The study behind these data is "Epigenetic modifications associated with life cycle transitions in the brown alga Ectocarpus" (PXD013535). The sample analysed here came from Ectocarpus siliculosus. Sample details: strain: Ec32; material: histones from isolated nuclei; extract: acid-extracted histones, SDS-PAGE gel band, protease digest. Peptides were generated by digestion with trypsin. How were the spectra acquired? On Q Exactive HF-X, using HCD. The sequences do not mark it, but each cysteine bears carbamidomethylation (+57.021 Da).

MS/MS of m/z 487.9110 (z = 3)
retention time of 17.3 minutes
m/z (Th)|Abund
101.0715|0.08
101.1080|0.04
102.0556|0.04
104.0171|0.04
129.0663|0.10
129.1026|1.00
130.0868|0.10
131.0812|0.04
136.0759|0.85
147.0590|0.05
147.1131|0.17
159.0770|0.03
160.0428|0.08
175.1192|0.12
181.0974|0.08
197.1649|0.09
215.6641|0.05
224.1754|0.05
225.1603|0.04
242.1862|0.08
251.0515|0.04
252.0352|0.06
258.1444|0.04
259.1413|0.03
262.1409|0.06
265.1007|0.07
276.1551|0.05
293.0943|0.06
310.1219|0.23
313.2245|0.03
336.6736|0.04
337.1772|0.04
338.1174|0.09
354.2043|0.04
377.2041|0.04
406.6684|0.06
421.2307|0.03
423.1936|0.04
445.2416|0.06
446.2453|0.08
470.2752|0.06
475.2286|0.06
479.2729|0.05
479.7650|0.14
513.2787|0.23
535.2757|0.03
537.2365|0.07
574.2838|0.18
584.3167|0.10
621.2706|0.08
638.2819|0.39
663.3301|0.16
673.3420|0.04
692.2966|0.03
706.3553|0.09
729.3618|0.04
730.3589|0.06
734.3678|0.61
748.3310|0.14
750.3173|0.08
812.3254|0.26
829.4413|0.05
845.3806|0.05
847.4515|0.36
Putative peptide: RLQDAKETEEDK
Assignment confidence: high
Other contenders: n/a
Molecular formula: C59H100N18O25
Theoretical neutral mass: 1460.7107 Da
Error: +0.3 ppm
Cleavages seen: 6 of 11
Protein match: PDZ domain-containing protein (Esi_0082_0088, D8LTE7)
Location: 183-194
Protein's organism: Ectocarpus siliculosus
Observed mass: 1460.711 Da
Marked peaks: 101.07 -> immonium Q, 101.11 -> immonium K, 102.06 -> immonium E, 129.10 -> y_1-H2O, 130.09 -> y_1-NH3, 147.11 -> y_1, 262.14 -> y_2, 421.23 -> b_7^2, 475.23 -> y_8^2, 513.28 -> b_4, 584.32 -> b_5, 621.27 -> y_5, 750.32 -> y_6
Probable co-eluting peptide: KLAGASATEK (2+), giving 242.19 -> b_2, 276.16 -> y_2, 313.22 -> b_3, 377.20 -> y_3, 535.28 -> y_5, 663.33 -> y_7, 734.37 -> y_8, 829.44 -> b_9, 847.45 -> y_9